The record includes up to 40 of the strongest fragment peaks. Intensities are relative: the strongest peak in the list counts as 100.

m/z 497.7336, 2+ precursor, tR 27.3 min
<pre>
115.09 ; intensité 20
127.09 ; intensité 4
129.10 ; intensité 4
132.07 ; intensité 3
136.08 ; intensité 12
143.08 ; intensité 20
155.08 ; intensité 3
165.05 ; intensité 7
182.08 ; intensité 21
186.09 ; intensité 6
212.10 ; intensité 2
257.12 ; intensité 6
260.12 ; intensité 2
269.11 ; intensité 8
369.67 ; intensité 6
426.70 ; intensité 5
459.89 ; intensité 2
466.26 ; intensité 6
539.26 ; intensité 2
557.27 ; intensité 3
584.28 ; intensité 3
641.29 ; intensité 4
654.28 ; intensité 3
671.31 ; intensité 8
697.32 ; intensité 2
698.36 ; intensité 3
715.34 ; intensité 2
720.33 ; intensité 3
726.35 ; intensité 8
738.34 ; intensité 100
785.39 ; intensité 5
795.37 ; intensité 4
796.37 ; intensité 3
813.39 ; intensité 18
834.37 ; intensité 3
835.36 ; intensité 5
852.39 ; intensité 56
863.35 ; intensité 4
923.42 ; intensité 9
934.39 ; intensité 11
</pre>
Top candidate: AANPRESSY
Estimated probability: 99%
Formula: C41H63N13O16; Calculated mass: 993.4516 Da; Mass error: +1.1 ppm; Backbone bonds with an ion: 6 of 8; Protein match: Legumain (LGMN, Q99538); Residues: 209-217; Taxon: Homo sapiens; Neutral mass: 993.453 Da; Order taken from the database: R5-S7
Fragment annotation: 115.09 (a2); 136.08 (immonium Y); 143.08 (b2); 182.08 (y1); 186.09 (int. AN); 212.10 (int. NP); 257.12 (b3); 269.11 (y2); 369.67 (y6(2+)); 426.70 (y7(2+)); 557.27 (int. PRESS); 641.29 (y5); 698.36 (a7); 720.33 (y6-H2O); 726.35 (b7); 738.34 (y6); 785.39 (a8); 795.37 (b8-H2O); 813.39 (b8); 834.37 (y7-H2O); 835.36 (y7-NH3); 852.39 (y7); 923.42 (y8)

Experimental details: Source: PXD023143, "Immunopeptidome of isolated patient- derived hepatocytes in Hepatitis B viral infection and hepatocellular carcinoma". The specimen is from Homo sapiens. The sample: extract: HLA-I bound peptides (immunoprecipitation). The peptides were analyzed without enzymatic digestion. Spectra were acquired by HCD fragmentation; the instrument was Orbitrap Fusion Lumos.